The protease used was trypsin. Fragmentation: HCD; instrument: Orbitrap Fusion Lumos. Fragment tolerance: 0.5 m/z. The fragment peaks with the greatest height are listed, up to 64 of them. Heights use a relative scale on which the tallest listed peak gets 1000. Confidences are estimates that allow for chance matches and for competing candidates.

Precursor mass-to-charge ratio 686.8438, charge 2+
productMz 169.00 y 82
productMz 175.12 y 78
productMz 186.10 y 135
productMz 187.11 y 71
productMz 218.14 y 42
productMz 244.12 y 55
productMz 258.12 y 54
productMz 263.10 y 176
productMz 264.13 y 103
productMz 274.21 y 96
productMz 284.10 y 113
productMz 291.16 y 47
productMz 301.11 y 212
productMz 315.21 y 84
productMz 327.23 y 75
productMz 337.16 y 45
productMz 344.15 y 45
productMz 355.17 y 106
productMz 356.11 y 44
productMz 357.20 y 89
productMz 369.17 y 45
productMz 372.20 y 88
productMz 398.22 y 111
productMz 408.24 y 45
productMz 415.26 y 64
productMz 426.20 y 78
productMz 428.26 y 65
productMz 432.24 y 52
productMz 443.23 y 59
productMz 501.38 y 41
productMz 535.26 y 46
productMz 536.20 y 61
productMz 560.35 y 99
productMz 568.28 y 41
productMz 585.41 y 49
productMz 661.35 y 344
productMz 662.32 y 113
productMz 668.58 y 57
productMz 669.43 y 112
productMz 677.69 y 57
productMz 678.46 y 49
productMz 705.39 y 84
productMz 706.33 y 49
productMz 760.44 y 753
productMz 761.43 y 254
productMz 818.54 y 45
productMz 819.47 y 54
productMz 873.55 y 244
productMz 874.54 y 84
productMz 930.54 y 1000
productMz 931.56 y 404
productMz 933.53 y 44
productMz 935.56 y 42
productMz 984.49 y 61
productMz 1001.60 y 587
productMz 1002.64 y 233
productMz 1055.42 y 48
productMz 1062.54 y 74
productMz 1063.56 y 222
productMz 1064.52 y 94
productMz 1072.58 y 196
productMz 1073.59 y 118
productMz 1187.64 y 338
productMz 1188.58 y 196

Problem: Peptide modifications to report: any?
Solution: No modifications to list.

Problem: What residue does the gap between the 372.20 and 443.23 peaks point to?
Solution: Subtraction gives 71.03, which matches the residue mass of alanine (A) (71.04).

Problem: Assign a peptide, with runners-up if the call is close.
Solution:
  GQDAAGIVTQQER [99%]

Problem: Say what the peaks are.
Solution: y1 (175.12), y3 (432.24), y4 (560.35), y5 (661.35), y6 (760.44), y7 (873.55), y8 (930.54), y9 (1001.60), y9++ (501.38), y10 (1072.58), y11 (1187.64), b2 (186.10), b3 (301.11), b4 (372.20), b5 (443.23), y9-NH3 (984.49), b2-NH3 (169.00), b3-NH3 (284.10), b4-NH3 (355.17), b5-NH3 (426.20), a4 (344.15), y5 13C (662.32), y6 13C (761.43), y7 13C (874.54), y8 13C (931.56), y9 13C (1002.64), y10 13C (1073.59), y11 13C (1188.58)

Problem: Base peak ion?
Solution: At m/z 930.54: y8, corresponding to the last 8 residues (GIVTQQER), charge 1+.

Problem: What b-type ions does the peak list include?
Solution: b2, b3, b4 and b5.

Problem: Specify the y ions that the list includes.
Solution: y1, y3, y4, y5, y6, y7, y8, y9, y10 and y11.

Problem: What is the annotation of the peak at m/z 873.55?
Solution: m/z 873.55 = y7; the last 7 residues (IVTQQER), charge 1+.